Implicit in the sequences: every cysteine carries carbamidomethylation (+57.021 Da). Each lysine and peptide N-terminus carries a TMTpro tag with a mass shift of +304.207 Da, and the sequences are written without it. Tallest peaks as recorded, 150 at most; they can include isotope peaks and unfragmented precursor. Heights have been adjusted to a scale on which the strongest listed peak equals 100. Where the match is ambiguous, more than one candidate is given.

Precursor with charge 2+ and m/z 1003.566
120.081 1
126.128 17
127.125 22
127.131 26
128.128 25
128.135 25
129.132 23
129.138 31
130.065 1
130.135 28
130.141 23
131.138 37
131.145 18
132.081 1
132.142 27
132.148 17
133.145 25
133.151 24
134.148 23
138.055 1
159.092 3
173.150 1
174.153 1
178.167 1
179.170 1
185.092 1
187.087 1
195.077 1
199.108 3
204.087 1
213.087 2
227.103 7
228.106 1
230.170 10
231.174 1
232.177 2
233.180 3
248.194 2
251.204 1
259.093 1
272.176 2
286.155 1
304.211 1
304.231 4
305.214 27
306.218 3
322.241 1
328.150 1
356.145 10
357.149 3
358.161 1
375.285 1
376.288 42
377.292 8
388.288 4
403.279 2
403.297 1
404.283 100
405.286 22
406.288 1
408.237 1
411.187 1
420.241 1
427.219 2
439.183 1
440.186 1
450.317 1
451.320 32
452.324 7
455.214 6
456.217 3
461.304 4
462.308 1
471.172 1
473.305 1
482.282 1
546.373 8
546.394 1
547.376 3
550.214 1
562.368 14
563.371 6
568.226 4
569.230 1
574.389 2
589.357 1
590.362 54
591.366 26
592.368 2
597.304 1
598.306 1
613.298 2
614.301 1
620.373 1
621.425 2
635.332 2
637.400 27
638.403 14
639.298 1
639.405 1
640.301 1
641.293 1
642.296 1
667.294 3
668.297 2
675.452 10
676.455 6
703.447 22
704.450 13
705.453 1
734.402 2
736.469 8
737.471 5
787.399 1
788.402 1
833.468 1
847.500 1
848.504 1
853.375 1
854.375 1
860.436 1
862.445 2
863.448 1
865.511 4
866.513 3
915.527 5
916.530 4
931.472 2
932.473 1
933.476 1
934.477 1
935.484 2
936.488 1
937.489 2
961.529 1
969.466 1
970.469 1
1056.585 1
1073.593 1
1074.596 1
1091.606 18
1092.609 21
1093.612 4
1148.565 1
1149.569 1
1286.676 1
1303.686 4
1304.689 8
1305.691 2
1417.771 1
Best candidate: VWIPDPEEVWK (confident)
Monoisotopic mass: 2005.1170 Da; Residues whose order the peaks leave open: P4-D5, P6-E7
Interpreted peaks: 451.320 (y(1)), 637.400 (y(2)), 736.469 (y(3)), 865.511 (y(4)), 1091.606 (y(6)), 1303.686 (y(8)), 404.283 (b(1)), 590.362 (b(2)), 703.447 (b(3)), 915.527 (b(5)), 620.373 (y(2)-NH3), 847.500 (y(4)-H2O), 1073.593 (y(6)-H2O), 376.288 (a(1)), 562.368 (a(2)), 675.452 (a(3)), 185.092 (internal-PD-CO), 199.108 (internal-PE-CO), 213.087 (internal-PD), 227.103 (internal-PE), 259.093 (internal-EE), 286.155 (internal-VW), 356.145 (internal-PEE), 358.161 (internal-EEV), 439.183 (internal-PDPE), 455.214 (internal-PEEV), 471.172 (internal-DPEE), 568.226 (internal-PDPEE), 641.293 (internal-PEEVW), 667.294 (internal-PDPEEV), 159.092 (immonium W), 305.214 (whole tag), 126.128 (tag reporter), 127.125 (tag reporter), 127.131 (tag reporter), 128.128 (tag reporter), 128.135 (tag reporter), 129.132 (tag reporter), 129.138 (tag reporter), 130.135 (tag reporter), 130.141 (tag reporter), 131.138 (tag reporter), 131.145 (tag reporter), 132.142 (tag reporter), 132.148 (tag reporter), 133.145 (tag reporter), 133.151 (tag reporter), 134.148 (tag reporter), 228.106 (internal-PE M+1), 306.218 (whole tag M+1), 357.149 (internal-PEE M+1), 377.292 (a(1) M+1), 405.286 (b(1) M+1), 406.288 (b(1) M+2), 440.186 (internal-PDPE M+1), 452.324 (y(1) M+1), 456.217 (internal-PEEV M+1), 563.371 (a(2) M+1), 569.230 (internal-PDPEE M+1), 591.366 (b(2) M+1), 592.368 (b(2) M+2), 638.403 (y(2) M+1), 639.405 (y(2) M+2), 642.296 (internal-PEEVW M+1), 668.297 (internal-PDPEEV M+1), 676.455 (a(3) M+1), 704.450 (b(3) M+1), 705.453 (b(3) M+2), 737.471 (y(3) M+1), 848.504 (y(4)-H2O M+1), 866.513 (y(4) M+1), 916.530 (b(5) M+1), 1074.596 (y(6)-H2O M+1), 1092.609 (y(6) M+1), 1093.612 (y(6) M+2)

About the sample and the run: The sample originates from Rattus norvegicus. The peptides result from digestion with trypsin. Run on Orbitrap Fusion, fragmented with HCD.